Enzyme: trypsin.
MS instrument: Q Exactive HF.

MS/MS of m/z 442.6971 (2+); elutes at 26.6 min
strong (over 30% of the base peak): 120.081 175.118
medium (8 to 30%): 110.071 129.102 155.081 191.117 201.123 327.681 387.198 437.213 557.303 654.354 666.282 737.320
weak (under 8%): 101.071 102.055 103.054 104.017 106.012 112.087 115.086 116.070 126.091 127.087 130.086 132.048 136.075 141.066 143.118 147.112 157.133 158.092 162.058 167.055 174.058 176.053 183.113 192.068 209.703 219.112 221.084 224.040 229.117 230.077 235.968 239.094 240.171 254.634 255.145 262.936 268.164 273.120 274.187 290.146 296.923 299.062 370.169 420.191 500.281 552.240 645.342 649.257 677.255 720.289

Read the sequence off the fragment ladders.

The precursor m/z of 442.6971 at charge 2+ translates to a neutral mass of 883.380 Da.

y series, read from the C-terminus, starting from water plus a proton (19.018):
y1 175.118: +156.100 = R
y2 290.146: +115.028 = D
y3 437.213: +147.067 = F
y4 552.240: +115.027 = D
y5 666.282: +114.042 = N
y6 737.320: +71.038 = A
From the final y ion to the full peptide (MH+): 147.07 = F

Peptide: FANDFDR | calculated mass: 883.382 Da.

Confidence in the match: high, 99%
Fragment matches: 175.118 (y1), 290.146 (y2), 437.213 (y3), 552.240 (y4), 666.282 (y5), 737.320 (y6), 219.112 (b2), 158.092 (y1-NH3), 273.120 (y2-NH3), 420.191 (y3-NH3), 649.257 (y5-NH3), 720.289 (y6-NH3), 191.117 (a2), 230.077 (ND internal), 112.087 (imm R-NH3), 120.081 (imm F)